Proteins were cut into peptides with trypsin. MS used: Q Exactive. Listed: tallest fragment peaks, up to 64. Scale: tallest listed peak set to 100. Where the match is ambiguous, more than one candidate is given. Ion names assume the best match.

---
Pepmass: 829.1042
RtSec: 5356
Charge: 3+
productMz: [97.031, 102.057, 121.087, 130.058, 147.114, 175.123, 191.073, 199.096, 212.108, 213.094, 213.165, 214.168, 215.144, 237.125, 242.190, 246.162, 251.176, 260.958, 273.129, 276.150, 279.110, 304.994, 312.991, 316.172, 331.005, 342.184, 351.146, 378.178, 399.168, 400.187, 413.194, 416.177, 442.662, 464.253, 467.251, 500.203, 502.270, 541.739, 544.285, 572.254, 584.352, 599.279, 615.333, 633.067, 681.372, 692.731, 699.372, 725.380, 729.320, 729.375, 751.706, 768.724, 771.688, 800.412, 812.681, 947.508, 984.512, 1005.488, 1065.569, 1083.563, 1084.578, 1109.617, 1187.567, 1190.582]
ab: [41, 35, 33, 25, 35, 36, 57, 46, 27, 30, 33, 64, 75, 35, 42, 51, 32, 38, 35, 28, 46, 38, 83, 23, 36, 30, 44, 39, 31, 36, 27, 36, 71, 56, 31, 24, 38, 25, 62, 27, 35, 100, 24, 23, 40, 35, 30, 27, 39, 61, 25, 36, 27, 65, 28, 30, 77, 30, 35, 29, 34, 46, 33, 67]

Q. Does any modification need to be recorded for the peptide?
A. No, there is none to report.

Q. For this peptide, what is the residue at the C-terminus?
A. Arginine (R)

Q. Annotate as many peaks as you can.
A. imm(E) (102.057), y1+ (175.123), y2+ (246.162), NSA internal (273.129), y3-NH3+ (316.172), b9++ (464.253), y5+ (544.285), b6+ (584.352), PTDIDG internal (599.279), y6+ (615.333), b7-H2O+ (681.372), b7+ (699.372), y7+ (729.375), y8+ (800.412), y9+ (947.508), b10+ (984.512), b11-H2O+ (1065.569), b11+ (1083.563), b11+ 13C (1084.578), y12+ (1190.582)

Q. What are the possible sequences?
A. SGLKPTDIDGVIVGEGFANAPNSAR
Confidence: confident